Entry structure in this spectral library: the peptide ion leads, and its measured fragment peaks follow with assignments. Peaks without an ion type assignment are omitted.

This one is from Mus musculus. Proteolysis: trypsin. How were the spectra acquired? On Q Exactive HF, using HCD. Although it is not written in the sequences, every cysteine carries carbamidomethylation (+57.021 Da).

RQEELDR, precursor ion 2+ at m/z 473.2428
112.087	152	R-NH3 immonium
157.109	200	y1-H2O
158.093	200	y1-NH3
175.119	999	y1
268.141	62	b2-NH3
273.120	78	y2-NH3
397.183	59	b3-NH3
403.231	106	y3
414.210	109	b3
464.728	186	precursor-NH3++
515.258	74	a4
526.226	139	b4-NH3
532.272	89	y4
543.253	297	b4
628.342	56	a5
656.338	103	b5
661.316	112	y5
754.338	148	b6-NH3
771.364	428	b6
789.375	223	y6
Estimated confidence: 0.99

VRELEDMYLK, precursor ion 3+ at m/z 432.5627
129.103	835	y1-H2O
130.087	477	y1-NH3
136.076	999	Y immonium
147.113	617	y1
219.080	232	int(DM-CO)
239.151	523	b2-NH3
247.075	184	int(DM)
256.177	367	b2
260.197	550	y2
267.116	164	int(MY-CO)
295.111	73	int(MY)
357.225	315	a3
368.193	94	b3-NH3
385.220	808	b3
410.139	142	int(DMY)
423.261	346	y3
470.310	315	a4
498.304	514	b4
528.278	89	int(RELE)
554.301	128	y4
599.351	79	a5
627.346	154	b5
669.329	170	y5
742.375	313	b6
780.362	73	y6-H2O
Estimated confidence: 0.99